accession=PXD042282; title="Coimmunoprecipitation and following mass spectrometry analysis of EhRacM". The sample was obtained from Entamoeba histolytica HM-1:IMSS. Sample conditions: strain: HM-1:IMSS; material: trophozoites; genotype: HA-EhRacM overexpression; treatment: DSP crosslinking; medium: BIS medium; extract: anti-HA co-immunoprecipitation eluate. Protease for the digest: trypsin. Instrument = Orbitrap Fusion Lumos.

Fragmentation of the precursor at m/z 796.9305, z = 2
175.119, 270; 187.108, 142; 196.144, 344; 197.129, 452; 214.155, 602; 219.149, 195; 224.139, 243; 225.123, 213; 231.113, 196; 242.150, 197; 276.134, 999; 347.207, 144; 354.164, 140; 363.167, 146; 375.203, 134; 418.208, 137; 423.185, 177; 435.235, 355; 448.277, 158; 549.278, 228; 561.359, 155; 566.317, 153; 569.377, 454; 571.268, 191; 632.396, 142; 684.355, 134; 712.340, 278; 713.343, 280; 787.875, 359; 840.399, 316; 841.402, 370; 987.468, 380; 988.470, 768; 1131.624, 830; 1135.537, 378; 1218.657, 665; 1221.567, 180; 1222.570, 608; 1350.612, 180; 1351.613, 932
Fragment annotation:
b3 276.13
y11 1131.62
y12 1218.66
int PSDSLA 571.27
y4 448.28
y5 561.36
y11++ 566.32
a4 347.21
y6 632.40
b4 375.20
ID: GAFVSPSDSLAILSTK
Confidence: 0.90
Elemental formula: C71H117N17O24
Calculated mass: 1591.8457 Da
Share of listed intensity explained: 27%
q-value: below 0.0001
Protein: Phosphoglucomutase (PGM, O15820)
Order not shown by the fragments: G1-F3, P6-L10, L13-K16
Probably mixed in: QLESFFQYNPYR (2+), giving y1 175.12, b2 242.15, y3 435.24, y4 549.28, y5 712.34, y6 840.40, y7 987.47, y9 1221.57, y10 1350.61